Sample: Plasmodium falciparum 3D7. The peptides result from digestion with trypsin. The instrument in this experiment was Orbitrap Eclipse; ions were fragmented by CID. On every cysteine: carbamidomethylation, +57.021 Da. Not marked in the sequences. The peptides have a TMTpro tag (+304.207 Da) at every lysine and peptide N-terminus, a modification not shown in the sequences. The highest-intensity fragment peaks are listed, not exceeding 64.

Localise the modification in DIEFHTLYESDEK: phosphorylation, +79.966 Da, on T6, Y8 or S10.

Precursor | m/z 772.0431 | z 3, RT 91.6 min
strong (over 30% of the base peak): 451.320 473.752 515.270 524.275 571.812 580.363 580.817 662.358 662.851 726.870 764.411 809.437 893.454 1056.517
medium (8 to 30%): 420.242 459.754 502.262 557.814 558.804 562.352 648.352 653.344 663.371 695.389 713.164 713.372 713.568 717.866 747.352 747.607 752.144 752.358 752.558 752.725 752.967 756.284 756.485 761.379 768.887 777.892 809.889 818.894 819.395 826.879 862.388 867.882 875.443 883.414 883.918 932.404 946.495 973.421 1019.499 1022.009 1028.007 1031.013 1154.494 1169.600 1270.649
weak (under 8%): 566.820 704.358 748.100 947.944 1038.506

With the modification on S10 there is a fit to b9++ at 726.870 and y4 at 862.388; with it on Y8 there is not. The signal assigned to b6++ at 524.275, b7++ at 580.817 and b9++ at 726.870 is compatible with S10 and not with T6. DIEFHTLYES(+79.97)DEK, modified at S10.

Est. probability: 0.99
Identified fragments: y1 = 451.320 | y2 = 580.363 | y3 = 695.389 | y4 = 862.388 | y6 = 1154.494 | y10++ = 826.879 | y12++ = 947.944 | b1 = 420.242 | b4 = 809.437 | b5 = 946.495 | b5++ = 473.752 | b6++ = 524.275 | b7++ = 580.817 | b9++ = 726.870 | b11++ = 867.882 | b12++ = 932.404 | y2-H2O = 562.352 | y4-H3PO4 = 764.411 | y5-H3PO4 = 893.454 | y5-H2O = 973.421 | y6-H3PO4 = 1056.517 | y7-H3PO4 = 1169.600 | y8-H3PO4 = 1270.649 | y9-H3PO4++ = 704.358 | y10-H3PO4++ = 777.892 | b6-H2O++ = 515.270 | b7-H2O++ = 571.812 | b8-H2O++ = 653.344 | b9-H2O++ = 717.866 | b10-H3PO4++ = 761.379 | b11-H3PO4++ = 818.894 | b12-H3PO4++ = 883.414 | b11-H3PO4++ M+1 = 819.395 | b12-H3PO4++ M+1 = 883.918